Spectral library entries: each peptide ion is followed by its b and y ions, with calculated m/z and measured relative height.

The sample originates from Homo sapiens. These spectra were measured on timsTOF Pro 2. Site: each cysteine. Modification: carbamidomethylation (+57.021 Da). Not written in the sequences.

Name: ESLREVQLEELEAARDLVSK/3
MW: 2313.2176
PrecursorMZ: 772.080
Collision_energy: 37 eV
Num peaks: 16
333.213 77 y3
446.297 47 y4
478.264 79 b8++
542.785 77 b9++
551.317 58 y10++
607.307 84 b10++
615.838 55 y11++
663.849 100 b11++
717.425 58 y6
788.462 52 y7
859.500 44 y8
934.971 90 b16++
955.521 48 b8
991.513 67 b17++
1041.047 43 b18++
1084.563 31 b9

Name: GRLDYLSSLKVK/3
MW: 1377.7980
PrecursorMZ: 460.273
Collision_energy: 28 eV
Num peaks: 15
214.130 21 b2
287.700 36 y5++
331.216 63 y6++
374.276 33 y3
442.241 92 b4
487.360 28 y4
574.392 26 y5
605.304 82 b5
616.854 25 b11++
661.396 4 y11++
661.424 100 y6
718.388 29 b6
774.508 17 y7
805.420 12 b7
892.452 8 b8

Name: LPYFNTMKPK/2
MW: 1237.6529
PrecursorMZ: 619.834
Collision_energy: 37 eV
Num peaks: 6
374.207 86 b3
718.392 82 y6
865.460 66 y7
995.502 47 b8
1028.523 56 y8
1125.576 100 y9

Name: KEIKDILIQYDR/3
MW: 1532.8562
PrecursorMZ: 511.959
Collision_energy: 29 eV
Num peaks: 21
290.146 27 y2
347.680 20 y5++
364.221 46 b6++
371.229 11 b3
420.763 23 b7++
453.209 30 y3
499.324 14 b4
581.268 100 y4
582.325 17 y9++
614.351 16 b5
638.867 33 y10++
680.380 17 b11++
694.352 65 y5
703.388 17 y11++
727.435 18 b6
807.436 22 y6
840.519 47 b7
920.520 34 y7
953.603 16 b8
1035.547 15 y8
1081.662 16 b9

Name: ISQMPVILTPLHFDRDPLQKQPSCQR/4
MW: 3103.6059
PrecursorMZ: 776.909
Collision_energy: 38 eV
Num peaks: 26
232.108 33 y3++
329.182 33 b3
460.222 33 b4
463.208 25 y3
557.275 27 b5
621.325 100 y10++
647.293 20 y5
656.344 28 b6
756.889 34 y12++
769.428 23 b7
775.352 30 y6
814.402 45 y13++
882.512 59 b8
887.936 31 y14++
903.447 35 y7
956.466 28 y15++
1031.505 34 y8
1061.534 14 y17++
1112.058 27 y18++
1165.638 32 b20++
1168.600 32 y19++
1225.142 16 y20++
1229.667 35 b21++
1241.642 16 y10
1274.676 38 y21++
1323.203 52 y22++

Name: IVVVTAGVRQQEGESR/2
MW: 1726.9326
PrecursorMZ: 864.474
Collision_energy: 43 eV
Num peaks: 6
312.228 79 b3
411.297 100 b4
448.215 67 y4
512.344 55 b5
1023.631 37 b10
1553.828 25 b15

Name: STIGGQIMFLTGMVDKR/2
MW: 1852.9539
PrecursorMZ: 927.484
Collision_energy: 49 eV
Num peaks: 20
303.214 57 y2
359.193 42 b4
418.241 100 y3
517.309 53 y4
544.273 43 b6
648.350 55 y5
657.357 38 b7
705.371 46 y6
788.397 76 b8
806.419 73 y7
919.503 35 y8
935.466 42 b9
1048.550 15 b10
1066.571 40 y9
1149.597 15 b11
1197.612 58 y10
1310.696 47 y11
1438.755 28 y12
1495.776 14 y13
1552.797 29 y14